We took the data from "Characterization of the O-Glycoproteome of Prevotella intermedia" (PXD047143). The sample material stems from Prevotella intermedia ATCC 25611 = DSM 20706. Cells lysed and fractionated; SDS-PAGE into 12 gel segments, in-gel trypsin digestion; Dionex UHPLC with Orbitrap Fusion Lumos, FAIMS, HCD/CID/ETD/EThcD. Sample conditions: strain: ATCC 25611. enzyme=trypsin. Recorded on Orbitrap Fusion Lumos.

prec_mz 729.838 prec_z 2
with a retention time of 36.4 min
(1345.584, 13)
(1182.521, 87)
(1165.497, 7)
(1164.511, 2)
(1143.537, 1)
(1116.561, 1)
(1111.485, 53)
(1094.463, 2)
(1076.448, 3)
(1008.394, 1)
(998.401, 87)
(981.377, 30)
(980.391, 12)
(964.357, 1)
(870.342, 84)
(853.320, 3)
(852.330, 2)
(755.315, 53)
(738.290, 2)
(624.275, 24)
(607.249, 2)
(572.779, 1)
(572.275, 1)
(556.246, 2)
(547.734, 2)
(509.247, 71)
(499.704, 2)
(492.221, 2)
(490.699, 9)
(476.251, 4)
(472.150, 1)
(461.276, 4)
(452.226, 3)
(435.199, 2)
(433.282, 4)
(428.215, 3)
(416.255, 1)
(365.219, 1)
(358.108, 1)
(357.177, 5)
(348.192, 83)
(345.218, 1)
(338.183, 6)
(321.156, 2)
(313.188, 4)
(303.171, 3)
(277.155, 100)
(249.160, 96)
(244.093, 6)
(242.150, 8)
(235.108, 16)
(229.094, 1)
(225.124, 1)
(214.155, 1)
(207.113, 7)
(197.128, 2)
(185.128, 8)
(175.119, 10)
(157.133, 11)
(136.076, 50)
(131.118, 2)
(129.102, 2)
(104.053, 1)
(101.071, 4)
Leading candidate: IYALQDMDGNYR
Probability correct: 99%
PTMs: none | Calculated monoisotopic mass: 1457.6609 Da | Intensity explained: 97% | Backbone bonds with an ion: 11 of 11 | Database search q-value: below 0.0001
Ion assignments:
101.07: Imm-Q
104.05: Imm-M
136.08: Imm-Y
157.13: internal-AL-CO
175.12: y1
185.13: internal-AL
207.11: internal-YA-CO
214.16: internal-LQ-CO
235.11: internal-YA
242.15: internal-LQ
244.09: internal-QD
249.16: a2
277.16: b2
313.19: internal-ALQ
321.16: y2-NH3
338.18: y2
348.19: b3
357.18: internal-LQD
428.22: internal-ALQD
433.28: a4
435.20: y3-NH3
452.23: y3
461.28: b4
476.25: internal-YALQ
490.70: y8-H2O 2+
492.22: y4-NH3
499.70: y8 2+
509.25: y4
547.73: y9-NH3 2+
556.25: y9 2+
607.25: y5-NH3
624.28: y5
738.29: y6-NH3
755.32: y6
852.33: y7-H2O
853.32: y7-NH3
870.34: y7
980.39: y8-H2O
981.38: y8-NH3
998.40: y8
1094.46: y9-NH3
1111.49: y9
1164.51: y10-H2O
1165.50: y10-NH3
1182.52: y10
1345.58: y11